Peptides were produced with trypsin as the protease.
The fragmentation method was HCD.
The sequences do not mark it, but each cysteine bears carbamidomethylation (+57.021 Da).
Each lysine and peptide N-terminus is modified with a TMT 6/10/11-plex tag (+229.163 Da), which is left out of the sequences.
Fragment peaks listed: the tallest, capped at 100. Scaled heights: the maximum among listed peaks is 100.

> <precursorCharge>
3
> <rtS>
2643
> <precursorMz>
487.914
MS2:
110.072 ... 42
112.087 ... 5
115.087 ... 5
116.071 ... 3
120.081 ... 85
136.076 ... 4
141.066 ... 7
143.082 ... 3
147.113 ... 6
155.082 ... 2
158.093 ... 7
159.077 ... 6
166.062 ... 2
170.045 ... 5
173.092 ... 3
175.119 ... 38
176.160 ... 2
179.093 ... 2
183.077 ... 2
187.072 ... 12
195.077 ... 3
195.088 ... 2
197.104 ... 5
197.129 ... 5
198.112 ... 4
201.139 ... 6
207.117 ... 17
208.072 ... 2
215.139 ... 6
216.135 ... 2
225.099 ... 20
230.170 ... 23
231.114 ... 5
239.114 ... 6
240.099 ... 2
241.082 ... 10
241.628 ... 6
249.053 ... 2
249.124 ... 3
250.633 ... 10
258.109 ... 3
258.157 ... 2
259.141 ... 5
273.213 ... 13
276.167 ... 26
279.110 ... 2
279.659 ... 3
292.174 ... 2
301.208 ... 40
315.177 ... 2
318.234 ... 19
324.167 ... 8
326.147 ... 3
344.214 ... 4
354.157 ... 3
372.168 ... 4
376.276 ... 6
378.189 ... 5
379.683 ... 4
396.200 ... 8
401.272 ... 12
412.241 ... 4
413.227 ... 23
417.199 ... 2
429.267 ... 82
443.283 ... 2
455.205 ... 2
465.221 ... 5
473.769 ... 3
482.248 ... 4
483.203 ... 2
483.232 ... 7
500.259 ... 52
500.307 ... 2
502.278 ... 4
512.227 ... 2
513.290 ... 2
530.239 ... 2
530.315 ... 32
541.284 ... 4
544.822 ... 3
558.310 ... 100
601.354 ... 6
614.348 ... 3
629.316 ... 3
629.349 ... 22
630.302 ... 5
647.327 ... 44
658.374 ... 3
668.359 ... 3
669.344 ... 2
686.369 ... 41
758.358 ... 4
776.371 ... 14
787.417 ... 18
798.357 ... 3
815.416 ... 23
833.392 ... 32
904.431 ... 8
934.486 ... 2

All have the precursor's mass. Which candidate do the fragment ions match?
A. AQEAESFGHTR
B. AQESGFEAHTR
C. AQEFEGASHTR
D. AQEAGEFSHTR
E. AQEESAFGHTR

Choose D, AQEAGEFSHTR. Per candidate, the matched b and y ions number 11 for A, 8 for B, 10 for C, 18 for D and 8 for E.

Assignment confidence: 99%
Peak annotations: 558.31 b3, 120.08 imm. F, 429.27 b2, 500.26 y4, 647.33 y5, 110.07 imm. H, 686.37 b5, 301.21 b1, 175.12 y1, 530.32 a3, 833.39 y7, 276.17 y2, 230.17 intact tag, 413.23 y3, 815.42 b6, 629.35 b4, 225.10 int SH, 787.42 a6, 207.12 y3++, 776.37 y6, 273.21 a1, 401.27 a2, 187.07 int GE, 250.63 y4++, 904.43 y8, 396.20 y3-NH3, 324.17 y5++, 483.23 y4-NH3, 158.09 y1-NH3, 601.35 a4, 159.08 int GE-CO, 239.11 int HT, 241.63 y4-H2O++, 259.14 y2-NH3, 112.09 imm. R-NH3, 630.30 y5-NH3, 197.10 int SH-CO, 379.68 y6-H2O++, 412.24 b2-NH3, 541.28 b3-NH3, 198.11 y3-H2O++, 482.25 y4-H2O, 758.36 y6-H2O, 372.17 int FSH, 658.37 a5, 326.15 int SHT, 258.11 int QE, 354.16 int FSH-H2O, 668.36 b5-H2O, 629.32 y5-H2O, 258.16 y2-H2O, 669.34 b5-NH3, 240.10 int QE-H2O, 417.20 y7++